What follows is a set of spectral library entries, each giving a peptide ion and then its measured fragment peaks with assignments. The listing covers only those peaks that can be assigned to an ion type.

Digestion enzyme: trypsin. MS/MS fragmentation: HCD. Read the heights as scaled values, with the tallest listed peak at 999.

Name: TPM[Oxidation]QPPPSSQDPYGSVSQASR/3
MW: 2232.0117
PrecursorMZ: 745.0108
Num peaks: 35
101.07 53 imm(Q)
136.08 376 imm(Y)
175.12 357 y1
185.09 65 internal PS
199.11 38 b2
213.09 41 internal DP
216.10 61 internal SQ
226.12 36 internal QP
233.13 299 internal PY-28
244.09 124 internal QD
261.12 152 internal PY
262.15 63 y2
318.14 44 internal PYG
331.12 64 internal SQD
333.19 42 y3
373.15 65 internal PM[Oxidation]Q
379.20 64 internal PPPS
410.20 48 b4-64
446.21 40 a4
461.25 62 y4
474.20 296 b4
515.21 117 internal PSSQD
526.26 57 y10(2+)
548.28 392 y5
571.25 69 b5
594.29 51 internal PPPSSQ
612.26 121 internal PPSSQD
647.35 238 y6
734.38 236 y7
791.40 829 y8
852.40 45 b8
954.46 336 y9
1051.52 999 y10
1166.54 65 y11
1182.51 71 b11
Estimated confidence: very high

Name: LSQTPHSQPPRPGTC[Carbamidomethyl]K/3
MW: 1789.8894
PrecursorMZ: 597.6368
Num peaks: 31
101.07 341 imm(Q)
110.07 847 imm(H)
129.10 757 y1-18
130.09 84 y1-17
147.11 180 y1
173.13 130 a2
201.12 157 b2
207.12 86 internal PH-28
212.10 90 internal QT-18
216.10 349 internal SQ
225.10 72 internal HS
230.11 86 internal QT
235.12 876 internal PH
299.14 62 internal SQT-18
307.14 55 y2
311.17 149 b3-18
317.15 200 internal SQT
353.16 54 internal HSQ
450.21 92 internal PHSQ
456.74 58 y8(2+)
562.27 89 y5
623.81 51 y11-18(2+)
632.81 178 y11(2+)
681.34 329 y12(2+)
731.86 73 y13(2+)
751.38 52 b7
815.42 56 y7
912.47 999 y8
1040.53 194 y9
1109.55 59 y10-18
1127.56 464 y10
Estimated confidence: very high

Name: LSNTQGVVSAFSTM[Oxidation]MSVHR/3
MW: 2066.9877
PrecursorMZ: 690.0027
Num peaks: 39
101.07 165 imm(Q)
110.07 153 imm(H)
120.08 999 imm(F)
173.13 355 a2
175.12 769 y1
186.09 83 internal QG
188.10 165 internal NT-28
198.09 202 internal NT-18
201.12 360 b2
202.08 201 internal SN
216.10 257 internal NT
230.11 249 internal TQ
256.17 83 internal GVV
285.16 306 internal QGV
287.13 194 internal TQG
297.16 270 b3-18
312.18 468 y2
386.20 197 internal TQGV
398.20 150 b4-18
411.25 236 y3
416.21 145 b4
498.28 464 y4
629.32 473 y5
684.83 123 y12(2+)
712.35 265 y6-64
762.87 85 y14(2+)
776.35 210 y6
813.40 203 y7-64
877.40 344 y7
900.43 348 y8-64
964.43 652 y8
1047.50 315 y9-64
1111.50 431 y9
1118.54 248 y10-64
1182.54 198 y10
1205.57 461 y11-64
1269.57 494 y11
1304.64 169 y12-64
1368.64 239 y12
Estimated confidence: high

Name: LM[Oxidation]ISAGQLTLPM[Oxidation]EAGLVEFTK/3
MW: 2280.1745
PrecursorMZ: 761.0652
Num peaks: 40
120.08 506 imm(F)
129.07 165 internal AG
129.10 320 y1-18
130.09 81 y1-17
147.11 219 y1
171.11 68 internal GL
186.09 171 internal GQ
187.14 88 internal LT-28
197.13 464 b2-64
201.12 165 internal IS
215.14 148 internal LT
242.15 65 internal QL
245.10 655 internal PM[Oxidation]
248.16 279 y2
257.12 83 internal AGQ
261.13 618 b2
374.14 498 internal PM[Oxidation]E
374.21 303 b3
395.23 339 y3
445.18 172 internal PM[Oxidation]EA
461.24 147 b4
514.27 161 b5-18
524.27 311 y4
532.28 176 b5
589.30 205 b6
619.31 559 y11(2+)
623.34 231 y5
653.36 214 b7-64
699.35 72 b7-18
717.36 630 b7
766.45 67 b8-64
793.45 543 y7
830.44 166 b8
864.49 411 y8
913.48 280 b9-18
931.49 161 b9
993.52 344 y9
1140.55 83 y10
1173.62 999 y11-64
1237.61 745 y11
Estimated confidence: very high

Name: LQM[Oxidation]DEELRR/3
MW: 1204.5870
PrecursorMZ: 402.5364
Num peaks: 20
101.07 79 imm(Q)
102.06 94 imm(E)
112.09 112 imm(R-17)
158.09 112 y1-17
175.12 999 y1
222.66 245 y3(2+)
225.12 72 b2-17
242.15 71 b2
314.19 90 y2-17
351.70 269 y5(2+)
409.21 146 y6(2+)
427.28 117 y3-17
450.73 386 y7-64(2+)
482.73 150 y7(2+)
514.76 217 y8-64(2+)
538.25 87 y8-17(2+)
546.76 83 y8(2+)
556.32 104 y4-17
685.36 74 y5-17
800.39 72 y6-17
Estimated confidence: very high

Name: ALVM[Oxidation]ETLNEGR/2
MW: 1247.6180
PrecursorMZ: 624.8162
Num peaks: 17
157.13 767 a2
175.12 546 y1
185.13 861 b2
232.14 360 y2
284.20 200 b3
361.18 76 y3
458.20 67 y4-17
475.23 310 y4
483.22 77 y8(2+)
588.31 292 y5
689.36 737 y6
800.39 175 y7-18
818.40 999 y7
901.44 924 y8-64
965.44 487 y8
1000.51 401 y9-64
1064.51 201 y9
Estimated confidence: very high